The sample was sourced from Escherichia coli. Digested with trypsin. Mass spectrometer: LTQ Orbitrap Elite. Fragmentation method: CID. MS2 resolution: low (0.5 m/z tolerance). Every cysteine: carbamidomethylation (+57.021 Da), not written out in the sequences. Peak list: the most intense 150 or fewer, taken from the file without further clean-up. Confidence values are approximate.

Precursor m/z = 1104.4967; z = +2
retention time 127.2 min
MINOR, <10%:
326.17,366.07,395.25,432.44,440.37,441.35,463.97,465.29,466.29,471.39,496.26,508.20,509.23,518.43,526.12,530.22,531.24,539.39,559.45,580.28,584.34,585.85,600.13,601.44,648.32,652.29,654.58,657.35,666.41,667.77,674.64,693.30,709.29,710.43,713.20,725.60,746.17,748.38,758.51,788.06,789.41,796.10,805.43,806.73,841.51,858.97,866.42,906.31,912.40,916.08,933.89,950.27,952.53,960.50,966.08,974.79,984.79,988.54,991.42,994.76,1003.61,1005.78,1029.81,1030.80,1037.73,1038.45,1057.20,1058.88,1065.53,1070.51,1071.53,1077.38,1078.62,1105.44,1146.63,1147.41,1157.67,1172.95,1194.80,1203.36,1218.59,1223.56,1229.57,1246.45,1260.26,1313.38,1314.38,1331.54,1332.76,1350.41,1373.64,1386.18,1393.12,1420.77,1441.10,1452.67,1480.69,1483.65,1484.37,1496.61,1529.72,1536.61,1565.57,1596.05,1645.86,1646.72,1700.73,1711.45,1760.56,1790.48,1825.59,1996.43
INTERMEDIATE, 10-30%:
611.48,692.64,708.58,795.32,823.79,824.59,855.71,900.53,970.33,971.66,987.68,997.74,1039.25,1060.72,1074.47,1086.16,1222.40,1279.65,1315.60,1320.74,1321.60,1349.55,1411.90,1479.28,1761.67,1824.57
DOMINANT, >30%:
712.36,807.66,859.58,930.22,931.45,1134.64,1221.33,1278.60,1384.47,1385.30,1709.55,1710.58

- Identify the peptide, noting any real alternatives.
  NVGIDPEVYSGFAFGM[Oxidation]GM[Oxidation]ER, very high

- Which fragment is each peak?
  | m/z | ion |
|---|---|
| 366.07 | b4-H2O |
| 471.39 | a5 |
| 508.20 | y4 |
| 611.48 | y11++ |
| 712.36 | y6 |
| 713.20 | y6 iso1 |
| 824.59 | b8 |
| 855.71 | y15++ |
| 859.58 | y7 |
| 912.40 | y8-H2O |
| 930.22 | y8 |
| 970.33 | b9-NH3 |
| 987.68 | b9 |
| 988.54 | b9 iso1 |
| 1074.47 | b10 |
| 1077.38 | y9 |
| 1134.64 | y10 |
| 1221.33 | y11 |
| 1222.40 | y11 iso1 |
| 1278.60 | b12 |
| 1279.65 | b12 iso1 |
| 1331.54 | b13-H2O |
| 1349.55 | b13 |
| 1350.41 | b13 iso1 |
| 1384.47 | y12 |
| 1385.30 | y12 iso1 |
| 1483.65 | y13 |
| 1496.61 | b14 |
| 1536.61 | b15-NH3 |
| 1700.73 | b16 |
| 1709.55 | y15 |
| 1710.58 | y15 iso1 |
| 1824.57 | y16 |
| 1825.59 | y16 iso1 |

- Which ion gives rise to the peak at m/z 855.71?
  m/z 855.71 = y15++; the last 15 residues (PEVYSGFAFGMGMER), charge 2+.

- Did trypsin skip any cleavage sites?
  No, none.